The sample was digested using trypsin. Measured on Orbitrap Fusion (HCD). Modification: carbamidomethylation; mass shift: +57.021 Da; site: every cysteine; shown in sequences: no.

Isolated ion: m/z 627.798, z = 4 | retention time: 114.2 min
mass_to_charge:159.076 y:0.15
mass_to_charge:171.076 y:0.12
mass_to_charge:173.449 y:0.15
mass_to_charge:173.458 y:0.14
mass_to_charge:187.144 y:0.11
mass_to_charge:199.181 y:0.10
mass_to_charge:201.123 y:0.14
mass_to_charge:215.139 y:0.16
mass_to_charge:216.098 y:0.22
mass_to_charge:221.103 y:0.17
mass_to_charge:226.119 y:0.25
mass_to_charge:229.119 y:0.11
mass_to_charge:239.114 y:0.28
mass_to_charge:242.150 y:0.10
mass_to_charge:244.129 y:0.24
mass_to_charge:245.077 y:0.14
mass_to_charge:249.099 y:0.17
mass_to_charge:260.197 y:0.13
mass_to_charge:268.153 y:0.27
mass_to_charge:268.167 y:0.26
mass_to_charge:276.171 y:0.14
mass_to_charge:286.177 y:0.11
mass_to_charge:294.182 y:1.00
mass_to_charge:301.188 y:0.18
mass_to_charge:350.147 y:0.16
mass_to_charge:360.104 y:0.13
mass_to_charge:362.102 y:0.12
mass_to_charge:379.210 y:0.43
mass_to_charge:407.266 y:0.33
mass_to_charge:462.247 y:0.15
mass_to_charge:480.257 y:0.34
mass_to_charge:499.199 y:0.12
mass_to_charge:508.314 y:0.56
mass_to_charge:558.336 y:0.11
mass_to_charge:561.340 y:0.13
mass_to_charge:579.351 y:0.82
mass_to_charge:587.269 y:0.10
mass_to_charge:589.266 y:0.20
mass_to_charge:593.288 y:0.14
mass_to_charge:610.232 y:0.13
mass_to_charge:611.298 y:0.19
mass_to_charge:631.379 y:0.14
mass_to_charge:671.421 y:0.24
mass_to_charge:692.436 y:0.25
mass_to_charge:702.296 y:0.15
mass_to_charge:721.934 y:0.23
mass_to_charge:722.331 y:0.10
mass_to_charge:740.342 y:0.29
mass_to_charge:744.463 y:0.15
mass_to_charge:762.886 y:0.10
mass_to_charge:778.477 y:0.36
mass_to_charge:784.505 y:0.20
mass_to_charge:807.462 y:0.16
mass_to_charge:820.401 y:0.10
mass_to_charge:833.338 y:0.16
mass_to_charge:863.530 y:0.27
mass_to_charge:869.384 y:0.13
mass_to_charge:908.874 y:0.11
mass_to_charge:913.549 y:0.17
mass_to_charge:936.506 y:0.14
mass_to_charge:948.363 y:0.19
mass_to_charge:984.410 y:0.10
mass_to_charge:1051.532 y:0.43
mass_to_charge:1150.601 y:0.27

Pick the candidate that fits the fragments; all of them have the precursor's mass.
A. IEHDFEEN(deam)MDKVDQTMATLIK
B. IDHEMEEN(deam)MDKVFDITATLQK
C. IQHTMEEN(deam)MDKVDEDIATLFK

C; IQHTMEEN(deam)MDKVDEDIATLFK. The b and y ion matches total 2 for A, 1 for B and 19 for C.

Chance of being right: 99%
Peak annotations: 187.144 (int. TL-CO); 201.123 (int. DI-CO); 215.139 (int. TL); 221.103 (int. HT-H2O); 229.119 (int. DI); 239.114 (int. HT); 242.150 (b2); 244.129 (int. DK); 245.077 (int. EN(deam)); 268.167 (int. IAT-H2O); 276.171 (y2-H2O); 286.177 (int. IAT); 294.182 (y2); 360.104 (int. DED); 362.102 (int. N(deam)MD); 379.210 (b3); 407.266 (y3); 462.247 (b4-H2O); 480.257 (b4); 499.199 (int. HTME); 508.314 (y4); 561.340 (y5-H2O); 579.351 (y5); 593.288 (b5-H2O); 611.298 (b5); 692.436 (y6); 722.331 (b6-H2O); 740.342 (b6); 762.886 (y13²⁺); 807.462 (y7); 820.401 (y14²⁺); 869.384 (b7); 908.874 (b15²⁺); 936.506 (y8); 984.410 (b8); 1051.532 (y9); 1150.601 (y10)